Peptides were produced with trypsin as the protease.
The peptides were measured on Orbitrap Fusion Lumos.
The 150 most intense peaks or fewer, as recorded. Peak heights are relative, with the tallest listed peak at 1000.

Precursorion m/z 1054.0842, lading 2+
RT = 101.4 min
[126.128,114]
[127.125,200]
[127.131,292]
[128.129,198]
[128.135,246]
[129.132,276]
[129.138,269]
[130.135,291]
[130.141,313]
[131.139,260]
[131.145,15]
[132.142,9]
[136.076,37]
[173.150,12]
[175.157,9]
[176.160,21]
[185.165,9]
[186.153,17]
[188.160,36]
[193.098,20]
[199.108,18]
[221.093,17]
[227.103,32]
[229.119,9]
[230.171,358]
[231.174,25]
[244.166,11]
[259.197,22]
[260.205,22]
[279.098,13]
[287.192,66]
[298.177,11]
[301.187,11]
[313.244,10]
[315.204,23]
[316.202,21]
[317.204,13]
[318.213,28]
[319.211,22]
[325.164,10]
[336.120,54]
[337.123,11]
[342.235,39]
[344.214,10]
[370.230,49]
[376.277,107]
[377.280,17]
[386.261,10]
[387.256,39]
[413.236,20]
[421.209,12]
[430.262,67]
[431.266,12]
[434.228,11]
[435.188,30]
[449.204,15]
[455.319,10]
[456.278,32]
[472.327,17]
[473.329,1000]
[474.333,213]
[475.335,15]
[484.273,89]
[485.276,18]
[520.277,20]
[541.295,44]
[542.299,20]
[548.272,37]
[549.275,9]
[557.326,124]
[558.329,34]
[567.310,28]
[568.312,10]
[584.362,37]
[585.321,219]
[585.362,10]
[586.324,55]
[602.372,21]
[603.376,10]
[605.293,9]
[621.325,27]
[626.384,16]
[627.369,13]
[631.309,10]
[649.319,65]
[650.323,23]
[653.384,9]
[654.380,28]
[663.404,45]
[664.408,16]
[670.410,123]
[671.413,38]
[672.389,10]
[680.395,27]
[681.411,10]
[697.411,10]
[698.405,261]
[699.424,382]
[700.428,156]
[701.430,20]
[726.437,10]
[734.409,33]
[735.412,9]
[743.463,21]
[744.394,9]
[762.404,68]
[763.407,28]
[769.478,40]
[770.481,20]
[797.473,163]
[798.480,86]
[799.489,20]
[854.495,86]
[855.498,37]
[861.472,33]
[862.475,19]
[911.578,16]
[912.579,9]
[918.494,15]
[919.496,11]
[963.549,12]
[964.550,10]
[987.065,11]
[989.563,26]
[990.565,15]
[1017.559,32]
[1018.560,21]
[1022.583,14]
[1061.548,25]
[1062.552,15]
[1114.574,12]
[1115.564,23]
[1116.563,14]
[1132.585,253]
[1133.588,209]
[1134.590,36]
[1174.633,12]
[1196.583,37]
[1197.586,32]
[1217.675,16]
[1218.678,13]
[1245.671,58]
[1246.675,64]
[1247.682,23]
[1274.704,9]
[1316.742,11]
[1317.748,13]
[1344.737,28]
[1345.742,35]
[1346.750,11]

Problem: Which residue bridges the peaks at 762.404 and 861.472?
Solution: A difference of 99.068 is observed; it matches valine (V), residue mass 99.068.

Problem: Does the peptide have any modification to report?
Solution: Yes. Modification entry: a TMT 6/10/11-plex tag on the N-terminus, oxidation on M2 and a TMT 6/10/11-plex tag on K15.

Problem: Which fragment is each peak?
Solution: y2 = 473.329, y4 = 699.424, cleaved tag = 230.171, reporter ion = 130.141, reporter ion = 127.131, reporter ion = 130.135, reporter ion = 129.132, reporter ion = 129.138, b5-64 = 698.405, reporter ion = 131.139, b9-64 = 1132.585, reporter ion = 128.135, b4-64 = 585.321, y2+i = 474.333, b9-64+i = 1133.588, reporter ion = 127.125, reporter ion = 128.129, b6-64 = 797.473, y4+i = 700.428, reporter ion = 126.128, y1 = 376.277, b3-64 = 484.273, b6-64+i = 798.480, b7-64 = 854.495, b5 = 762.404, b1 = 287.192, b4 = 649.319, b10-64+i = 1246.675, b10-64 = 1245.671, b4-64+i = 586.324, int GYD = 336.120, b2-64 = 370.230, b3 = 548.272, b7-64+i = 855.498, b9 = 1196.583, immonium Y = 136.076, y3-18 = 584.362, b9-64+2i = 1134.590, b11-64+i = 1345.742, a5 = 734.409, b6 = 861.472, b8-64 = 1017.559, int PE = 227.103, b9+i = 1197.586, int VGYD = 435.188, b11-64 = 1344.737, b5+i = 763.407, a4 = 621.325, cleaved tag+i = 231.174, b4+i = 650.323, b10-64+2i = 1247.682, a1 = 259.197, y3 = 602.372, b8-64+i = 1018.560, b6-64+2i = 799.489, int GY-28 = 193.098, y4+2i = 701.430, a3 = 520.277, b6+i = 862.475, b3-64+i = 485.276, int PE-28 = 199.108, int GY = 221.093, y1+i = 377.280, y6 = 911.578, reporter ion = 131.145, int GYDL = 449.204, y2+2i = 475.335, b7 = 918.494, int YD = 279.098, b2 = 434.228, b11-64+2i = 1346.750, int GYD+i = 337.123, b7+i = 919.496, y3-18+i = 585.362, y2-18 = 455.319, b4-18 = 631.309, y3+i = 603.376, y4-18 = 681.411, int DL = 229.119, a5+i = 735.412, reporter ion+i = 132.142, b5-18 = 744.394, b3+i = 549.275, y6+i = 912.579

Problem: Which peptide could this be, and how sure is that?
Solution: (tmt)-GM(ox)NTLVGYDLVPEPK(tmt), very strong

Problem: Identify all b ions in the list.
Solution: b1, b2, b3, b4, b5, b6, b7 and b9.

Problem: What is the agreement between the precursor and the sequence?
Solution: Against the calculated m/z of 1054.0791, the error is +4.8 ppm.

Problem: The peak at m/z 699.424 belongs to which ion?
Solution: The ion at m/z 699.424 is y4, corresponding to the last 4 residues (PEPK), charge 1+.